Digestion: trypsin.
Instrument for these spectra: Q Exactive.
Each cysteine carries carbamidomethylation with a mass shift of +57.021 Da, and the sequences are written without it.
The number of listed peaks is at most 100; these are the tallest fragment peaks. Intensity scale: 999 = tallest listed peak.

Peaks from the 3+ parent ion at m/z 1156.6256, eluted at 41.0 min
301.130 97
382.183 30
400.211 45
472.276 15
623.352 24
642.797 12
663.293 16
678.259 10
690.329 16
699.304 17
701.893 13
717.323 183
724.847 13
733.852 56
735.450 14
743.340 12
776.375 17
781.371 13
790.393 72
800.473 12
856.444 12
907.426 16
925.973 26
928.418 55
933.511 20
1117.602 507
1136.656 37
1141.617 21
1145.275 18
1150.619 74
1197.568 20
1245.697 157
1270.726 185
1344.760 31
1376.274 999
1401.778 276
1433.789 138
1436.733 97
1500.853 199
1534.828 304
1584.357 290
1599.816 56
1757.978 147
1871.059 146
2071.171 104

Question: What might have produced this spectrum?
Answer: HYVTTDPNPTASISILGTVVGVKPSPVVAAFSSR
Match probability: 99%
Other possibilities: nothing close

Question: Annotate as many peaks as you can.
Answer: b_2 301.130; b_3-H2O 382.183; y_12^2 623.352; b_12^2 642.797; b_13-H2O^2 690.329; b_6-H2O 699.304; b_6 717.323; b_14-H2O^2 733.852; b_15-H2O^2 790.393; y_16^2 800.473; b_18-H2O^2 925.973; b_8 928.418; y_9 933.511; y_11 1117.602; prec-H2O^3 1150.619; b_11 1197.568; y_12 1245.697; y_26^2 1270.726; y_13 1344.760; y_28^2 1376.274; y_14 1401.778; y_29^2 1433.789; y_15 1500.853; y_31^2 1534.828; y_32^2 1584.357; y_18 1757.978; y_19 1871.059; y_21 2071.171

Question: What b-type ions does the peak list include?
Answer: b2, b6, b8, b11 and b12.

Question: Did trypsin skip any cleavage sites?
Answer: None.

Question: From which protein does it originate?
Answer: Subtilisin-like protease SBT1.7 (SBT1.7, O65351), residues 459 to 492 (shared; other genes: 4).

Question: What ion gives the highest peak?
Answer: Ion y_28^2 is the peak at m/z 1376.274: the last 28 residues (PNPTASISILGTVVGVKPSPVVAAFSSR), charge 2+.